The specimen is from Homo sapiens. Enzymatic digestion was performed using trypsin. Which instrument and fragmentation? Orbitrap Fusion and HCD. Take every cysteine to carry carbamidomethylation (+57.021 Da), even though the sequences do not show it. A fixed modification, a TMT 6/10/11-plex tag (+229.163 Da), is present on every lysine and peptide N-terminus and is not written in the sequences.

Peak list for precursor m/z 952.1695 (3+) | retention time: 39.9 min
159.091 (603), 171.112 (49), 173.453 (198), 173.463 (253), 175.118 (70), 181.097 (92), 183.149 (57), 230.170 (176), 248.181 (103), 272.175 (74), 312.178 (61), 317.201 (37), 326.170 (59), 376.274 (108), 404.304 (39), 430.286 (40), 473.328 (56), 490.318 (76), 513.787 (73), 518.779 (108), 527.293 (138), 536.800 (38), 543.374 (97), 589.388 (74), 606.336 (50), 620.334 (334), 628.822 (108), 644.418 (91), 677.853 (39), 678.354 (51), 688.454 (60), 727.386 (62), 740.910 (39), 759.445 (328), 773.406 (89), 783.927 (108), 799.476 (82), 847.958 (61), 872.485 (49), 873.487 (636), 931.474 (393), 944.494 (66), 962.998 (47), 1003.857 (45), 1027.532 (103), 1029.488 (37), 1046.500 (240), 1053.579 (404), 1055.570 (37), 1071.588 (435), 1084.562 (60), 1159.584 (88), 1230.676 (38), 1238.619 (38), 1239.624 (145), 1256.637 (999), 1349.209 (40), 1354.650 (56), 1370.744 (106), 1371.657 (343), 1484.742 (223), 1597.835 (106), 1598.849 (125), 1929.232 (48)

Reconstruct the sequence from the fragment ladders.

Precursor at m/z 952.1695 and 3+, hence neutral mass 2853.487 Da.

y series (read from the C-terminus; start 19.018, water plus a proton):
y1 175.118: +156.100 = R
y2 312.178: +137.060 = H
y? 773.406: +461.228 = an unresolved gap
y? 931.474: +158.068 = possibly A + S, or G + T (order not shown)
y? 1046.500: +115.026 = D
y? 1159.584: +113.084 = L/I
y? 1256.637: +97.053 = P
y? 1371.657: +115.020 = D
y? 1484.742: +113.085 = L/I
y? 1597.835: +113.093 = L/I
Last y ion to whole peptide (MH+): 1256.66 = an unresolved gap

Series: b; read from: N-terminus; start: a proton (1.007):
b1 317.201: +316.194 = S with the terminal +229.16
b2 430.286: +113.085 = L/I
b3 543.374: +113.088 = L/I
b4 644.418: +101.044 = T
b5 759.445: +115.027 = D
b6 873.487: +114.042 = N
b8 1071.588: +198.101 = possibly P + T (order not shown)
b10 1370.744: +299.156 = possibly L/I + W (order not shown)
b12 1598.849: +228.105 = possibly D + L/I, or E + V, or M + P, or N + N (order not shown)

Joining the ladders at b 1071.588 and y 1597.835: 186.08 = W

Partial sequence: SLLTDN{198.101}WLLDPLD{158.068}{461.228}HR. Leu and Ile weigh the same, so both are written L.

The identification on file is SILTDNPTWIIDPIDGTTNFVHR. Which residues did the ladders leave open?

- PT: calculated 198.100, observed 198.101
- GT: calculated 158.069, observed 158.068
- TNFV: calculated 461.227, observed 461.228
Whole peptide: calculated 2853.486 Da, measured 2853.487.

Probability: 0.99
Peak annotations:
159.091: immonium W
175.118: y1
230.170: cleaved tag
312.178: y2
317.201: b1
326.170: IDP internal
430.286: b2
543.374: b3
628.822: y11 2+
644.418: b4
759.445: b5
773.406: y6
873.487: b6
931.474: y8
1046.500: y9
1053.579: b8-H2O
1071.588: b8
1159.584: y10
1238.619: y11-H2O
1256.637: y11
1354.650: y12-NH3
1370.744: b10
1371.657: y12
1484.742: y13
1597.835: y14
1598.849: b12